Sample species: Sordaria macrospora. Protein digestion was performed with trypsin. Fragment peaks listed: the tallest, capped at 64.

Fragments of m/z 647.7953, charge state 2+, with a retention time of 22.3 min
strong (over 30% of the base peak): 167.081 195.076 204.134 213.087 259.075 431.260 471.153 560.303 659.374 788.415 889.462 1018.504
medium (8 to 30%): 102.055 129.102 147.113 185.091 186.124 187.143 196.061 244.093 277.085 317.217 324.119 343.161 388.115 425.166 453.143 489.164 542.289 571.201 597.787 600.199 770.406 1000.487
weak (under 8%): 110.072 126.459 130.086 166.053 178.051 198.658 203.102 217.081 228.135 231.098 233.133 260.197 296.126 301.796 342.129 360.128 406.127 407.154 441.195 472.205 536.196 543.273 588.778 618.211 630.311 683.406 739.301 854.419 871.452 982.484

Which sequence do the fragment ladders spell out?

The neutral mass is 1293.576 Da for the 2+ precursor at m/z 647.7953.

y series from the C-terminal end, starting value H2O + H+ (19.018):
y1 147.113: +128.095 = K
y2 204.134: +57.021 = G
y3 317.217: +113.083 = L/I
y4 431.260: +114.043 = N
y5 560.303: +129.043 = E
y6 659.374: +99.071 = V
y7 788.415: +129.041 = E
y8 889.462: +101.047 = T
y9 1018.504: +129.042 = E
The gap from the last y ion to the whole peptide (MH+) is 276.08, which corresponds to possibly E + M(+15.99)

The b ions, taken from the N-terminus, build up from a proton (1.007):
b2 277.085: +276.078 = possibly E + M(+15.99)
b3 406.127: +129.042 = E

What the steps support is (276.078 Da)ETEVENLGK; they leave the rest open. Read L as L or I.

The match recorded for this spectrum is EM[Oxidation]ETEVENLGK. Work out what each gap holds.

EM[Oxidation] weighs 276.078, for the gap of 276.078.
Its calculated mass is 1293.576 Da, and the precursor gives 1293.576.

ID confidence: secure
Annotation: 102.06 [a1], 129.10 [y1-18], 130.09 [y1-17], 147.11 [y1], 186.12 [y2-18], 203.10 [ET-28 internal], 204.13 [y2], 213.09 [b2-64], 228.14 [NL internal], 231.10 [ET internal], 244.09 [EN internal], 259.08 [b2-18], 277.09 [b2], 317.22 [y3], 342.13 [b3-64], 343.16 [VEN internal], 388.12 [b3-18], 406.13 [b3], 431.26 [y4], 472.21 [EVEN internal], 489.16 [b4-18], 542.29 [y5-18], 543.27 [y5-17], 560.30 [y5], 618.21 [b5-18], 659.37 [y6], 770.41 [y7-18], 788.42 [y7], 871.45 [y8-18], 889.46 [y8], 1000.49 [y9-18], 1018.50 [y9]